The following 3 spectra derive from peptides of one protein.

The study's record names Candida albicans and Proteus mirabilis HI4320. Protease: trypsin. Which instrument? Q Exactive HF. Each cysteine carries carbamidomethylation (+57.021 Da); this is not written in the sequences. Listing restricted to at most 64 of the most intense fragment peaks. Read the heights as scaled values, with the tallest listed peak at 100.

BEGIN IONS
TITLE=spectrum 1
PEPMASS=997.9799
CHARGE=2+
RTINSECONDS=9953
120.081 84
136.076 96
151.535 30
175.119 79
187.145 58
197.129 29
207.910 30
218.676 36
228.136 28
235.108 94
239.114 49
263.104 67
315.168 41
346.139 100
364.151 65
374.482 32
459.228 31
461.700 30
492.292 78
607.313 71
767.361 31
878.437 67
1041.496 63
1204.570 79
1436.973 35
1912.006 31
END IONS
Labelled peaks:
175.119: y1+
492.292: y4+
607.313: y5+
878.437: y8+
1041.496: y9+
1204.570: y10+
263.104: b2+
364.151: b3+
346.139: b3-H2O+
459.228: b4-H2O+
235.108: a2+
228.136: internal LN
315.168: internal LNS
120.081: immonium F
136.076: immonium Y
Candidate: DFTLNSLYYGVDDFAVR (confidence 99%)

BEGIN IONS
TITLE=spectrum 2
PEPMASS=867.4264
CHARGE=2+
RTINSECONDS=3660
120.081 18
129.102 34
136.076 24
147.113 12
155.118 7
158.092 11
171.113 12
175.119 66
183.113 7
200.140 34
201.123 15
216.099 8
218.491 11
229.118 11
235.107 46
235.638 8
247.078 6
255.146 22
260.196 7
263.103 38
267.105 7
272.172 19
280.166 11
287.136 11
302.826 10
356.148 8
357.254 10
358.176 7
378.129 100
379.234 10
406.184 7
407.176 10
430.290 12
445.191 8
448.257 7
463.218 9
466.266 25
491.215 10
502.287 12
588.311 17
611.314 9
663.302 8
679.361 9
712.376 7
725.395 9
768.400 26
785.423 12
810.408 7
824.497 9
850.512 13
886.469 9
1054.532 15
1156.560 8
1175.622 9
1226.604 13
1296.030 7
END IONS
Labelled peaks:
175.119: y1+
430.290: y3+
785.423: y6+
886.469: y7+
263.103: b2+
378.129: b3+
491.215: b4+
663.302: b6+
158.092: y1-NH3+
768.400: y6-NH3+
1054.532: y9-NH3+
1226.604: y11-NH3+
235.107: a2+
463.218: a4+
201.123: internal DI-CO
216.099: internal TN
229.118: internal DI
287.136: internal ATN
611.314: internal PEEVR
120.081: immonium F
Candidate: DFDIATNATPEEVRR (confidence 99%)

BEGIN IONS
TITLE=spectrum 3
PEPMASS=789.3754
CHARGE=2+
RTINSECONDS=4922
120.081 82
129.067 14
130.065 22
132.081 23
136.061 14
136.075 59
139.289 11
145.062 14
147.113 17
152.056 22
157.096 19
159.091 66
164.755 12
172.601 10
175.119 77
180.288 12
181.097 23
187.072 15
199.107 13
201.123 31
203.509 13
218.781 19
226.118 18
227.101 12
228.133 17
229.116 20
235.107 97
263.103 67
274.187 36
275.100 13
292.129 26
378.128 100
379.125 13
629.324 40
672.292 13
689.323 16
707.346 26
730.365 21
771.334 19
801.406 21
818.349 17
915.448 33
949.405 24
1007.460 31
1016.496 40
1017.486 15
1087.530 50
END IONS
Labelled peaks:
175.119: y1+
274.187: y2+
629.324: y5+
730.365: y6+
801.406: y7+
915.448: y8+
1016.496: y9+
1087.530: y10+
263.103: b2+
378.128: b3+
235.107: a2+
181.097: internal TP-H2O
199.107: internal TP
201.123: internal DI-CO
227.101: internal PE
229.116: internal DI
120.081: immonium F
Candidate: DFDIATNATPEEVR (confidence 99%)

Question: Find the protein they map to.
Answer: Poly(A) polymerase I (pcnB, B4EUD5, Proteus mirabilis).

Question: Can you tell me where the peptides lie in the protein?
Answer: DFDIATNATPEEVR (52-65), DFDIATNATPEEVRR (52-66), DFTLNSLYYGVDDFAVR (135-151).

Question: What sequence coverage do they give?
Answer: Together they cover 32 out of 446 residues (7%).